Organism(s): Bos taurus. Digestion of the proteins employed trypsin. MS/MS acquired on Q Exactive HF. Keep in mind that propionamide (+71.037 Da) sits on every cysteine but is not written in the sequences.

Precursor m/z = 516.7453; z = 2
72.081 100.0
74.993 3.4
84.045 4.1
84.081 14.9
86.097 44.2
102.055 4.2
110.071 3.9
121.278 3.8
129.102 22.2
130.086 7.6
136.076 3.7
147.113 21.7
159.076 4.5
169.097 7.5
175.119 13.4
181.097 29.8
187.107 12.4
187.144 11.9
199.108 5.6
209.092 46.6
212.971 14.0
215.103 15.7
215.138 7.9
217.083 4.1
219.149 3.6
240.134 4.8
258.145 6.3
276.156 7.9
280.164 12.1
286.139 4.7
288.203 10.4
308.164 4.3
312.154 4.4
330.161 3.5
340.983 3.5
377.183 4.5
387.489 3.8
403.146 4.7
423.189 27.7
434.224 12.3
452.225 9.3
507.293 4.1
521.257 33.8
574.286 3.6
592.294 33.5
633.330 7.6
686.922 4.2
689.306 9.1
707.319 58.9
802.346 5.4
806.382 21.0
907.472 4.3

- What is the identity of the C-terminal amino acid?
  K, that is, lysine.

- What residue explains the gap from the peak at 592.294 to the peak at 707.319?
  Gap 115.025: aspartate (D), residue mass 115.027.

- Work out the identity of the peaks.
  y_1 +K 147.113
y_2 +E 276.156
y_4 +GT 434.224
y_5 +S 521.257
y_6 +A 592.294
y_7 +D 707.319
y_8 +V 806.382
y_9 2+ +P 452.225
y_1-H2O 129.102
y_1-NH3 130.086
y_2-H2O 258.145
y_6-H2O 574.286
y_7-H2O 689.306
b_2-H2O 209.092
b_3-H2O 308.164
b_4-H2O 423.189
a_1 102.055
a_2 199.108
internal AS 159.076
internal VD-CO 187.107
internal VD 215.103
internal VDA 286.139
internal PVD 312.154
immonium V 72.081
immonium E-H2O 84.045
immonium K-NH3 84.081

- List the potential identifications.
  EPVDASGTEK
Reliability: confident